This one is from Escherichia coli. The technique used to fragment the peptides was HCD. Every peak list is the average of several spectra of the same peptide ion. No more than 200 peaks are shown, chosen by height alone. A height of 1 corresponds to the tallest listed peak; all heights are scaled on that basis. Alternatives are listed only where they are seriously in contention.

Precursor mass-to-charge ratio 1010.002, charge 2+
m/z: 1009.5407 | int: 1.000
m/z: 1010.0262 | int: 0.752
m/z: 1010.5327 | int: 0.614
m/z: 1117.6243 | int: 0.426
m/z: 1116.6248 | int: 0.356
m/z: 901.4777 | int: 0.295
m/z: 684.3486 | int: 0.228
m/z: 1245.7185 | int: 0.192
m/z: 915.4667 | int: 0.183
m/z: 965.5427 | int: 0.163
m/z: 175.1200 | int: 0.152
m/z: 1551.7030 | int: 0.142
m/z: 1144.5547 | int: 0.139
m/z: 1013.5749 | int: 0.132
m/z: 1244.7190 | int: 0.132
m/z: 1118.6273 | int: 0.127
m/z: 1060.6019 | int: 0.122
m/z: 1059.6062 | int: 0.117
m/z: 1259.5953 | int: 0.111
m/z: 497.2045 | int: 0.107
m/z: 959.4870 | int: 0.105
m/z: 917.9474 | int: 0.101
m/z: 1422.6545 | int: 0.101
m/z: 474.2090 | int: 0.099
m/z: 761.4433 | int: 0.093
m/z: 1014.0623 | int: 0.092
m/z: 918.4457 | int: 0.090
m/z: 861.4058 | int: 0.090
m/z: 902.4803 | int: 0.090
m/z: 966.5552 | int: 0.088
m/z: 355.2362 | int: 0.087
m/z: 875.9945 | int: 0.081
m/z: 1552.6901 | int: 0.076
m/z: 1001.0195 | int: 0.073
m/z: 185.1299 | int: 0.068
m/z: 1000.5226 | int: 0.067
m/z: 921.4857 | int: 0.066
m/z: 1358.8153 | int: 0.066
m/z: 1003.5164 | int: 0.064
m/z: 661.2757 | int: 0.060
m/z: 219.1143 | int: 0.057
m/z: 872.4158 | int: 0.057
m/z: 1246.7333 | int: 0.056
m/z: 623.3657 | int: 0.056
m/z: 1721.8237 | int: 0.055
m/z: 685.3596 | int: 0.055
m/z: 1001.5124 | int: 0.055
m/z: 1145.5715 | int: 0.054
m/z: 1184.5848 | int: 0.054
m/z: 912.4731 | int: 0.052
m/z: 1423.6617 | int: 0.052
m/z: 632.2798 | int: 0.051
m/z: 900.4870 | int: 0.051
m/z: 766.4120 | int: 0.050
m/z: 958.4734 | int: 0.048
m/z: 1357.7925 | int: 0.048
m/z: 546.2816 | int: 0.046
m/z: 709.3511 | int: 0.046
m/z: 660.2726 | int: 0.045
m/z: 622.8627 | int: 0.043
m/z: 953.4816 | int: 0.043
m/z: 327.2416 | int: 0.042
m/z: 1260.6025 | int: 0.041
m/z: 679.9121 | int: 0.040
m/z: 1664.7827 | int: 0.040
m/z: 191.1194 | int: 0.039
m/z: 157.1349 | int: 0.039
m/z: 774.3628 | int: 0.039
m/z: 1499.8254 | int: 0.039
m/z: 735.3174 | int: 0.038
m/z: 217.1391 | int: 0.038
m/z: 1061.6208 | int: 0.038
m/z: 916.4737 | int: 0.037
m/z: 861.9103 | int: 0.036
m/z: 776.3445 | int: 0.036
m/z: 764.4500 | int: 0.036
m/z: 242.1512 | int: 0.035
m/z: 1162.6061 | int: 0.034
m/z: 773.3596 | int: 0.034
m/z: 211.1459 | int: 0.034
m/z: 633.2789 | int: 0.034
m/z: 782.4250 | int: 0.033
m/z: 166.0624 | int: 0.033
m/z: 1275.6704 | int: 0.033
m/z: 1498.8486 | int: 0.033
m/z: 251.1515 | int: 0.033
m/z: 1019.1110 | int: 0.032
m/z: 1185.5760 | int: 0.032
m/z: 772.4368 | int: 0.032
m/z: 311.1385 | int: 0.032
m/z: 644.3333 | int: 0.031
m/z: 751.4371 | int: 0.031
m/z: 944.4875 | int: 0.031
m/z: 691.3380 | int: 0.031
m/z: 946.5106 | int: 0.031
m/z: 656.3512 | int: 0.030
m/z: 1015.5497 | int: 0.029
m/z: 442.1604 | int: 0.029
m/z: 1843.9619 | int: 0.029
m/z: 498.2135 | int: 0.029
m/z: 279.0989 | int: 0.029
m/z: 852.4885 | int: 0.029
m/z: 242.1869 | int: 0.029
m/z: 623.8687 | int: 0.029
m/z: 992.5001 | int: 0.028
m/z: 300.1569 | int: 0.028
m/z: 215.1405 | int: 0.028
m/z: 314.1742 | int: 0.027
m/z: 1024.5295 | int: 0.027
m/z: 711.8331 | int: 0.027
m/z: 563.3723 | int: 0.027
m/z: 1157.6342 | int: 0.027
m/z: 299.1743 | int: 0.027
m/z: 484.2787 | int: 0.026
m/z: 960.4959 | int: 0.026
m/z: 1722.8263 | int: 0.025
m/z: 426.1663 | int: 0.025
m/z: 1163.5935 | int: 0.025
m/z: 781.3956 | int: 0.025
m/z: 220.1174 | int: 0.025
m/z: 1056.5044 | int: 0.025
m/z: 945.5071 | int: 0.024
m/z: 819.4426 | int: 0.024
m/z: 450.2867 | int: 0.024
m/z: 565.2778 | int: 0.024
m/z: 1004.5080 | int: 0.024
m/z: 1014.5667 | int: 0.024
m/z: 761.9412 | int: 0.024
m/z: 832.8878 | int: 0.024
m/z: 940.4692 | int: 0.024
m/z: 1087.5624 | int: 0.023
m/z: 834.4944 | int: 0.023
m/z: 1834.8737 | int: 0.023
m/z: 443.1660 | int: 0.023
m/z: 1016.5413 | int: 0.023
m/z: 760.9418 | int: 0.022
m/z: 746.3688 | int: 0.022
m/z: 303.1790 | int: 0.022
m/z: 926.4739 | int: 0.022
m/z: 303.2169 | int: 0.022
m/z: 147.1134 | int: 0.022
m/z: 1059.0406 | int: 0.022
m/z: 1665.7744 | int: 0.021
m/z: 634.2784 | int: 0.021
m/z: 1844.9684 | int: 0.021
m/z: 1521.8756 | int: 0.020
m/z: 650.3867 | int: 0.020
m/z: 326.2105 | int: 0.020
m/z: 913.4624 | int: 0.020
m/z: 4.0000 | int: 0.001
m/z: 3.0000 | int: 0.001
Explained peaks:
157.1349: a2
175.1200: y1
185.1299: b2
242.1512: internal-ALG
300.1569: internal-GIE
303.1790: y2
327.2416: a4
355.2362: b4
546.2816: y4
709.3511: y5
711.8331: y11 2+
776.3445: y12 2+
832.8878: y13 2+
861.4058: y14 2+
861.9103: y14 2+ isotope
872.4158: y6
917.9474: y15 2+
918.4457: y15 2+ isotope
953.4816: y16 2+
1000.5226: y7
1001.5124: y7 isotope
1144.5547: y9
1145.5715: y9 isotope
1259.5953: y10
1260.6025: y10 isotope
1422.6545: y11
1423.6617: y11 isotope
1551.7030: y12
1552.6901: y12 isotope
1664.7827: y13
1665.7744: y13 isotope
1721.8237: y14
1722.8263: y14 isotope
1834.8737: y15
Possible identities:
  IALGIEYDGSKYYGWQR: 0.99
PTMs: none | Chemical formula: C94H135N23O27 | Calculated mass: 2017.9898 Da | Share of listed intensity explained: 19% | Protein's organism: Escherichia coli | Order not fixed by the main ion series: G9-S10, G14-W15